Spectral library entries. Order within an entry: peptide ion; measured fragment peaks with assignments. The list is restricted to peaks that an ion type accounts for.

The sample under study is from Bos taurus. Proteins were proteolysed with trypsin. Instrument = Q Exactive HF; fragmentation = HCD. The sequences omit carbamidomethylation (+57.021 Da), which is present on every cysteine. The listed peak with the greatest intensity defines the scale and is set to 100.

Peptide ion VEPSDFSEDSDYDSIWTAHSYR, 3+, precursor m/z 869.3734
#1 159.092|7 imm W
#2 175.119|13 y1
#3 201.123|100 a2
#4 229.118|35 b2
#5 300.119|16 int(PSD)
#6 425.213|11 y3
#7 460.720|13 y7++
#8 562.274|9 y4
#9 633.313|12 y5
#10 663.257|7 int(PSDFSE)
#11 734.357|25 y6
#12 748.823|33 y12-NH3++
#13 793.335|42 y20+++
#14 920.438|37 y7
#15 922.897|9 y15++
#16 966.408|15 y16++
#17 1039.940|11 y17++
#18 1097.449|11 y18++
#19 1120.539|13 y9
#20 1140.985|7 y19++
#21 1180.468|6 y20-H2O++
#22 1189.495|18 y20++
#23 1496.644|26 y12-NH3
P(correct): 0.99

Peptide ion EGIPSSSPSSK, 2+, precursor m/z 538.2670
#1 147.113|7 y1
#2 159.076|5 a2
#3 169.061|7 b2-H2O
#4 187.071|28 b2
#5 300.157|8 b3
#6 388.693|68 y8++
#7 418.228|11 y4
#8 592.292|11 y6
#9 679.330|22 y7
#10 776.378|100 y8
P(correct): 0.99